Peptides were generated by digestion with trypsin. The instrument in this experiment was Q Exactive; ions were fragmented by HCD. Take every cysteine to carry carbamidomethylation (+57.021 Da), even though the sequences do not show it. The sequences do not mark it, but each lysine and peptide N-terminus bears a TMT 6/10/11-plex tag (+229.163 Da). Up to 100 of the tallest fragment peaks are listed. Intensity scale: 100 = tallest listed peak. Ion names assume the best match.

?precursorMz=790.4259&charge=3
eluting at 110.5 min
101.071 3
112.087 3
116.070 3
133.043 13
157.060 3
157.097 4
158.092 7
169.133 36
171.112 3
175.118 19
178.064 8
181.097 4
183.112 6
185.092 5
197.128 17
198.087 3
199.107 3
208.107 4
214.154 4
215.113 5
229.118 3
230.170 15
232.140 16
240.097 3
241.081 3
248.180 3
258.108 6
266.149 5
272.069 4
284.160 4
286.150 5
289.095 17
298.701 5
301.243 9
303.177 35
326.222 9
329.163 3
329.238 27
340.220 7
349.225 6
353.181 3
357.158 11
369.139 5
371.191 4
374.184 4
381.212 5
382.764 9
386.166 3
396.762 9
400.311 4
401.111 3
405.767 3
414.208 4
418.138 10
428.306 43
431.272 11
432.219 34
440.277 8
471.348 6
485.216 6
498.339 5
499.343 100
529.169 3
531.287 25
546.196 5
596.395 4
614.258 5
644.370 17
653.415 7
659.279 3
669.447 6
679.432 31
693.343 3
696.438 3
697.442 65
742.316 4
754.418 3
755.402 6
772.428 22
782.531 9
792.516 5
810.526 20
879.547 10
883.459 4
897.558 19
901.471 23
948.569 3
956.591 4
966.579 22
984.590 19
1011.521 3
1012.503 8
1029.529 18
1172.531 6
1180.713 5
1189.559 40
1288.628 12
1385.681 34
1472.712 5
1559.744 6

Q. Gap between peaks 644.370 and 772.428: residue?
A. Between the peaks lies a gap of 128.058, matching glutamine (Q), for which the residue mass is 128.059.

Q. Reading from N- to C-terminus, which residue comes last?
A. Arginine, symbol R.

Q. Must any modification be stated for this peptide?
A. No modification to report.

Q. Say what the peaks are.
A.
  101.071 imm Q
  112.087 imm R-NH3
  133.043 imm C(cam)
  157.097 int. SP-CO
  158.092 y1-NH3
  169.133 int. PV-CO
  171.112 int. VA
  175.118 y1
  181.097 int. PT-H2O
  185.092 int. SP
  197.128 int. PV
  199.107 int. PT
  215.113 y2-NH3
  229.118 int. VE
  230.170 tag ion
  232.140 y2
  240.097 int. QE-H2O
  258.108 int. QE
  266.149 y5²⁺
  284.160 int. SPV
  286.150 y3-NH3
  289.095 int. CQ
  301.243 a1
  303.177 y3
  329.238 b1
  353.181 int. EQL-H2O
  357.158 int. PVC
  371.191 int. EQL
  386.166 int. QEQ
  400.311 a2
  414.208 y4-H2O
  418.138 int. CQE
  428.306 b2
  432.219 y4
  471.348 a3
  485.216 int. PVCQ
  499.343 b3
  531.287 y5
  546.196 int. CQEQ
  596.395 b4
  614.258 int. PVCQE
  644.370 y6
  669.447 a5
  679.432 b5-H2O
  693.343 y12²⁺
  697.442 b5
  742.316 int. PVCQEQ
  754.418 y7-H2O
  755.402 y7-NH3
  772.428 y7
  782.531 a6
  792.516 b6-H2O
  810.526 b6
  879.547 b7-H2O
  883.459 y8-H2O
  897.558 b7
  901.471 y8
  956.591 a8
  966.579 b8-H2O
  984.590 b8
  1011.521 y9-H2O
  1012.503 y9-NH3
  1029.529 y9
  1172.531 y10-NH3
  1180.713 b10
  1189.559 y10
  1288.628 y11
  1385.681 y12
  1472.712 y13
  1559.744 y14

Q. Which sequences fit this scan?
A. VVAPTISSPVCQEQLVEAGR (confidence 0.99)

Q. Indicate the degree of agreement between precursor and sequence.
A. The error is -2.7 ppm relative to the theoretical m/z of 790.4281.

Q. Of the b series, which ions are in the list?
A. b1, b2, b3, b4, b5, b6, b7, b8 and b10.